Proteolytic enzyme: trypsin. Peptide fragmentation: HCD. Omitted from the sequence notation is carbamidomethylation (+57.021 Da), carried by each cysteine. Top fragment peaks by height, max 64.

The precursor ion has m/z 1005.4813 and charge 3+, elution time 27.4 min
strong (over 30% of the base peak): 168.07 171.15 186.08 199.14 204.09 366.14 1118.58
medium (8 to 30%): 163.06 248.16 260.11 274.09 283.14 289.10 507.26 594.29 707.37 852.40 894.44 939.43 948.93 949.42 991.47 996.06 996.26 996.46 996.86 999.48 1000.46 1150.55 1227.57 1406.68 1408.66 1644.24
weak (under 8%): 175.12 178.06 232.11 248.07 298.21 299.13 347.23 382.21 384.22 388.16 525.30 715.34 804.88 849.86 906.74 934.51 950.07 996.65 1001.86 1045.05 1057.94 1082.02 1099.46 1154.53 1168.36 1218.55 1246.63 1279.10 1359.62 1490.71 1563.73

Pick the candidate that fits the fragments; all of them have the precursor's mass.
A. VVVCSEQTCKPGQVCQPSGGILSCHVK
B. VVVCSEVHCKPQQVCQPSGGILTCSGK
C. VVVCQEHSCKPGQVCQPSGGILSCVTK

C fits best.

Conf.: very high, 99%
Explained peaks: [(1118.58, "y11"), (199.14, "b2"), (171.15, "a2"), (283.14, "internal-PGQ"), (248.16, "y2"), (894.44, "y17++"), (1227.57, "b10"), (939.43, "b8"), (948.93, "b16++"), (594.29, "y5"), (707.37, "y6"), (1406.68, "y13"), (999.48, "prec-H2O+++"), (1150.55, "y21++"), (1408.66, "y25++"), (852.40, "b7"), (507.26, "y4"), (1154.53, "b21++"), (382.21, "internal-PGQV"), (299.13, "internal-PSGG"), (298.21, "b3"), (1082.02, "y20++"), (1279.10, "y23++"), (934.51, "y9"), (347.23, "y3"), (715.34, "b6"), (388.16, "internal-VCQ"), (804.88, "b14++"), (1099.46, "b9"), (1246.63, "y12"), (525.30, "internal-PSGGIL")]